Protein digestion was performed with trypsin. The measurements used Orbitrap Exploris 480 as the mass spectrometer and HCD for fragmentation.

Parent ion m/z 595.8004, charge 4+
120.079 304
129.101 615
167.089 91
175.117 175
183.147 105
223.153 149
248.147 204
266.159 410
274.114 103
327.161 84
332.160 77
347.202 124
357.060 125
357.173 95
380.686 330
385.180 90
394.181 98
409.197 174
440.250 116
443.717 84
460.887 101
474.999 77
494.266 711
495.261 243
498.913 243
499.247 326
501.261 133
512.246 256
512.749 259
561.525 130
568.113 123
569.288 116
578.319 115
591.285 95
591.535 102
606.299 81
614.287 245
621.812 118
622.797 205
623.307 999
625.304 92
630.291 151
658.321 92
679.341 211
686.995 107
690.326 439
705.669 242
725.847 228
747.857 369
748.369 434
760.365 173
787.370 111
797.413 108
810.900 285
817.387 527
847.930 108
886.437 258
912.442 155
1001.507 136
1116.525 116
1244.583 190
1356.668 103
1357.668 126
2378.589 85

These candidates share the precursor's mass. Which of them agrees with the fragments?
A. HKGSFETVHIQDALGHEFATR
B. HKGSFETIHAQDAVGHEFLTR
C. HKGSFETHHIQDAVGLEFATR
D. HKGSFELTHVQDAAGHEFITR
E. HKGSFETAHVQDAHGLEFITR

Option A. Counting the matched b and y ions gives 29 for A, 8 for B, 11 for C, 13 for D and 8 for E.

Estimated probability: 99%
Assigned peaks:
imm F	120.08
y1	175.12
b2-H2O	248.15
b2	266.16
y3	347.20
IQD internal	357.17
y6^2	380.69
b7-H2O^2	385.18
b7^2	394.18
y7^2	409.20
b8^2	443.72
y4	494.27
y13^3	498.91
y13^3 M+1	499.25
y9^2	501.26
b9^2	512.25
b9^2 M+1	512.75
y20^4	561.53
prec-H2O^4	591.29
prec-NH3^4	591.54
y11-NH3^2	614.29
y11^2	622.80
y5	623.31
y12^2	679.34
b12^2	690.33
y19^3	705.67
b13^2	725.85
y13^2	747.86
y20^3	748.37
y6	760.37
b7	787.37
y14^2	797.41
b15^2	810.90
y7	817.39
y15^2	847.93
b8	886.44
y16^2	912.44
y9	1001.51
y10	1116.53
y11	1244.58
y12	1357.67